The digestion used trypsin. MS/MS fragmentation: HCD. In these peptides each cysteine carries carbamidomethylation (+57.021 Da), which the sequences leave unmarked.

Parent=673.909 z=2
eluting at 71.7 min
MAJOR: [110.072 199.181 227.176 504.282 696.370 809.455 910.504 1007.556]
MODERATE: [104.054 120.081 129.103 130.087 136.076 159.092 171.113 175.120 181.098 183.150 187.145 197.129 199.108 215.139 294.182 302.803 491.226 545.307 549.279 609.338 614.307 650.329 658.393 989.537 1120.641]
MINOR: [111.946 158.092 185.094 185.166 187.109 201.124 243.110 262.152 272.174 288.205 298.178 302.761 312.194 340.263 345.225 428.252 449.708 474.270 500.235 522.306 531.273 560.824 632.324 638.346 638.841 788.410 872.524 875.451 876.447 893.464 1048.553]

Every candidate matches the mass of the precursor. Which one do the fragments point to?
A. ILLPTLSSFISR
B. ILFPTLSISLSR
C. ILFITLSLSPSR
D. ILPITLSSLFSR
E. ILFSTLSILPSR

A, sequence ILLPTLSSFISR.

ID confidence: 0.99
Ions assigned: 120.081 immonium F, 158.092 y(1)-NH3, 171.113 int(PT-CO), 175.120 y(1), 181.098 int(PT-H2O), 187.145 int(TL-CO), 197.129 int(TL-H2O), 199.108 int(PT), 199.181 a(2), 201.124 int(LS), 215.139 int(TL), 227.176 b(2), 262.152 y(2), 294.182 int(LPT-H2O), 312.194 int(LPT), 340.263 b(3), 504.282 y(9) 2+, 522.306 y(4), 560.824 y(10) 2+, 609.338 y(5), 696.370 y(6), 809.455 y(7), 910.504 y(8), 989.537 y(9)-H2O, 1007.556 y(9), 1120.641 y(10)